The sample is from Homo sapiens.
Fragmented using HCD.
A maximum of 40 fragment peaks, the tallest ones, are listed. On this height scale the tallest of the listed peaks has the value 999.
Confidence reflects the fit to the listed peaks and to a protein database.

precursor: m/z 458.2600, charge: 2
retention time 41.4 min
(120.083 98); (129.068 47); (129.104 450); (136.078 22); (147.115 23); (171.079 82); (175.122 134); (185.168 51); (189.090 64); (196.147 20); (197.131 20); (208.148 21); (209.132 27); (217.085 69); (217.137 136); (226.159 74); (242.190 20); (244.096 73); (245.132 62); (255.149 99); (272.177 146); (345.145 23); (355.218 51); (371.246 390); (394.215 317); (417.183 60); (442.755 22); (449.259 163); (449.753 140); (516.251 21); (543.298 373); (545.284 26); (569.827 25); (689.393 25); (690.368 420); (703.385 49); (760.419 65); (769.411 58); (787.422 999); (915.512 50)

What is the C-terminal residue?
R (arginine).

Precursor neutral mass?
Evaluating 2 × (m/z − 1.00728) gives 914.505 Da.

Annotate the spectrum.
m/z 175.12: y1
m/z 272.18: y2
m/z 371.25: y3
m/z 543.30: y5
m/z 690.37: y6
m/z 787.42: y7
m/z 394.22: y7++
m/z 226.16: b2
m/z 545.28: b5
m/z 255.15: y2-NH3
m/z 769.41: y7-H2O
m/z 208.15: b2-H2O
m/z 209.13: b2-NH3
m/z 355.22: b3-H2O
m/z 449.26: prec-H2O++
m/z 449.75: prec-NH3++
m/z 197.13: int(VP)
m/z 217.14: int(PF-CO)
m/z 245.13: int(PF)
m/z 417.18: int(PFGD)
m/z 516.25: int(PFGDV)
m/z 120.08: imm. F

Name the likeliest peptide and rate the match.
KPFGDVPR, probability 99%

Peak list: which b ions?
b2 and b5.

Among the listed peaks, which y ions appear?
y1, y2, y3, y5, y6 and y7.

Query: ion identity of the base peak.
The peak at m/z 787.422 comes from y7, that is, the last 7 residues (PFGDVPR), charge 1+.

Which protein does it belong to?
Glypican-4 (GPC4, O75487), residues 198 to 205 (not unique: other genes encoding it, 1).